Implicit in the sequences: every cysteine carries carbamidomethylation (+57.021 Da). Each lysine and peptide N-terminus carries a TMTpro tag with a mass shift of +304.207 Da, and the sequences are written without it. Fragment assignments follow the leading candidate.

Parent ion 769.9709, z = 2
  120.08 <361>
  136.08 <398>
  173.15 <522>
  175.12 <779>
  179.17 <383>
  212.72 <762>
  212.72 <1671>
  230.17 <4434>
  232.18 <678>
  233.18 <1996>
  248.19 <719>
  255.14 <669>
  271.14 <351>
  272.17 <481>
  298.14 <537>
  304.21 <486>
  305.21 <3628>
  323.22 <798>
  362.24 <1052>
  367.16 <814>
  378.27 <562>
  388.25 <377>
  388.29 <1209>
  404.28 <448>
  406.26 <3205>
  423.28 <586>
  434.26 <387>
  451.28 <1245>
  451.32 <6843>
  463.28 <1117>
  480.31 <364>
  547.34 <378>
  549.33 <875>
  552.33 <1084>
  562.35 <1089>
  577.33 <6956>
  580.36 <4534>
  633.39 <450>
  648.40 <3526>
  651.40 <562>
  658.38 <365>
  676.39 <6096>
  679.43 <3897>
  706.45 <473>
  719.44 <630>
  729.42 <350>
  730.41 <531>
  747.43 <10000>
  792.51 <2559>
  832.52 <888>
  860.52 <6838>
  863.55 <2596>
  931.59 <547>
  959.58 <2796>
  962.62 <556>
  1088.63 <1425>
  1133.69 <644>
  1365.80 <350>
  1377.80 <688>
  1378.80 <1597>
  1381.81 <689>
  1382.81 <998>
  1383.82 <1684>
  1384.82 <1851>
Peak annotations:
ion	m/z
int(GNV)	271.14
cleaved tag	305.21
a1	378.27
y4-NH3++	388.25
b1	406.26
y1	451.32
b2	463.28
a3	549.33
y2-H2O	562.35
b3	577.33
y2	580.36
a4	648.40
b4-H2O	658.38
b4	676.39
y3	679.43
a5	719.44
b5-H2O	729.42
b5-NH3	730.41
b5	747.43
y4	792.51
a6	832.52
b6	860.52
y5	863.55
a7	931.59
b7	959.58
y6	962.62
b8	1088.63
y8	1133.69
ID: TGNVALVEK
Est. probability: 0.99
Lower-ranked matches: n/a
Modifications: only the fixed ones | Chemical formula: C56[13C]14H121N13[15N]4O20 | Intensity explained: 69% | Precursor neutral mass: 1537.927 Da | Order not fixed by the main ion series: none

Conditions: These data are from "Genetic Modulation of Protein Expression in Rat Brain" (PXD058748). In terms of species, the sample is from Rattus norvegicus. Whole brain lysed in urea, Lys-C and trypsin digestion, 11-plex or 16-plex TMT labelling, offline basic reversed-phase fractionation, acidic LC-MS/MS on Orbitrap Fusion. Protease for the digest: trypsin. Fragmentation by HCD; spectra measured on Orbitrap Fusion.